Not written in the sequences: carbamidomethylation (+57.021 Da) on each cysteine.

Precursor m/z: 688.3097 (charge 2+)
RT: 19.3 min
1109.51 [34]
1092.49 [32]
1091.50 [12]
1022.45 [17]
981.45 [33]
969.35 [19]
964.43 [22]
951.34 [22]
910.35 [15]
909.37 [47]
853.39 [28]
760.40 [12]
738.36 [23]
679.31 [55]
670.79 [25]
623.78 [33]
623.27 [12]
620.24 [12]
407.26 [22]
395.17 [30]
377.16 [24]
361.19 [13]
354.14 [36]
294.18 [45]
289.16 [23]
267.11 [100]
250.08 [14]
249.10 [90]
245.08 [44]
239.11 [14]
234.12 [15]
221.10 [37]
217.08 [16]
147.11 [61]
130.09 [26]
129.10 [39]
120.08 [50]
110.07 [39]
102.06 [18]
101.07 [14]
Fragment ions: 147.11 = y_1, 294.18 = y_2, 407.26 = y_3, 738.36 = y_6, 853.39 = y_7, 981.45 = y_8, 1109.51 = y_9, 623.78 = y_10++, 267.11 = b_2, 395.17 = b_3, 969.35 = b_8, 129.10 = y_1-H2O, 130.09 = y_1-NH3, 964.43 = y_8-NH3, 1091.50 = y_9-H2O, 1092.49 = y_9-NH3, 249.10 = b_2-H2O, 377.16 = b_3-H2O, 620.24 = b_5-H2O, 354.14 = b_6-H2O++, 951.34 = b_8-H2O, 102.06 = a_1, 239.11 = a_2, 679.31 = parent-H2O++, 217.08 = int. SE, 245.08 = int. ED, 101.07 = Imm-Q, 110.07 = Imm-H, 120.08 = Imm-F
Rank 1: EHQQDSEDLFK (confidence 0.99)
PTMs: none
Molecular formula: C58H86N16O23
Theoretical neutral mass: 1374.6052 Da
Precursor mass error: -0.2 ppm
Explained intensity: 81%
Backbone bonds with an ion: 8 of 10
Protein's organism: Homo sapiens
Neutral mass: 1374.605 Da
Order not shown by the fragments: S6-D8

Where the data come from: The sample derives from Homo sapiens. The sample: run type: fraction series; strain: Hep3B; material: cells; health: hepatocellular carcinoma; method: Q Exactive, data-dependent LC-MS/MS; fraction: fraction 14. The technique used to fragment the peptides was HCD.